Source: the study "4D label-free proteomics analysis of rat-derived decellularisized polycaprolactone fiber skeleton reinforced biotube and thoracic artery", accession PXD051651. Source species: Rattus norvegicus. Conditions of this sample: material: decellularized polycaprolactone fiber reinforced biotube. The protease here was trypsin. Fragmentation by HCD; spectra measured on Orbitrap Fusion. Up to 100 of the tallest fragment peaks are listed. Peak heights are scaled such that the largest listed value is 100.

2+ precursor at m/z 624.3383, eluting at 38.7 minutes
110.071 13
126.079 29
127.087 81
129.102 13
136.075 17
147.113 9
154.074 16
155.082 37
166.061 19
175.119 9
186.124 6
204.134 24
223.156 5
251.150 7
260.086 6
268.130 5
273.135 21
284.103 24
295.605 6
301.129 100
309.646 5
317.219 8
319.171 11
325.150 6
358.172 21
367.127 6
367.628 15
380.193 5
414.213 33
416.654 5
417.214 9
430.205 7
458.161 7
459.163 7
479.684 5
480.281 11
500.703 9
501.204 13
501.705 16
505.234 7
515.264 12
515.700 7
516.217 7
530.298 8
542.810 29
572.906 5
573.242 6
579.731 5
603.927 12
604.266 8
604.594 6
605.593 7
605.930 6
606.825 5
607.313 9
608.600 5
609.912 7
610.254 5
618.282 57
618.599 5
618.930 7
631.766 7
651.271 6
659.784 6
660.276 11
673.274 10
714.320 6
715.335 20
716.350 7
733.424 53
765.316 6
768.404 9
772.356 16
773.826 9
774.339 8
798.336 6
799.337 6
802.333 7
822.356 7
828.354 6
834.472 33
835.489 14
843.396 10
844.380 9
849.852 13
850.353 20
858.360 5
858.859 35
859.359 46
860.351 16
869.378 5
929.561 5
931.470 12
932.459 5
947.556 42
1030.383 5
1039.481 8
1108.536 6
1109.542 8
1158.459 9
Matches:
* YHLTPGVYIGK [fairly high, 90%]
Modified residues: none
Calculated mass: 1246.6710 Da
Bonds covered: 8 of 10
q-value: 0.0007
Precursor neutral mass: 1246.662 Da
Peptide ends: one end was not made by the enzyme
Order not shown by the fragments: P5-V7
Interpreted peaks: 301.13 [b(2)], 733.42 [y(7)], 947.56 [y(9)], 834.47 [y(8)], 414.21 [b(3)], 542.81 [y(10)^2], 204.13 [y(2)], 273.14 [a(2)], 136.08 [Y immonium], 129.10 [y(1)-18], 110.07 [H immonium], 515.26 [b(4)], 931.47 [b(8)], 480.28 [y(4)], 417.21 [internal PGVY], 768.40 [b(7)], 147.11 [y(1)], 317.22 [y(3)], 530.30 [internal PGVYI], 186.12 [y(2)-18]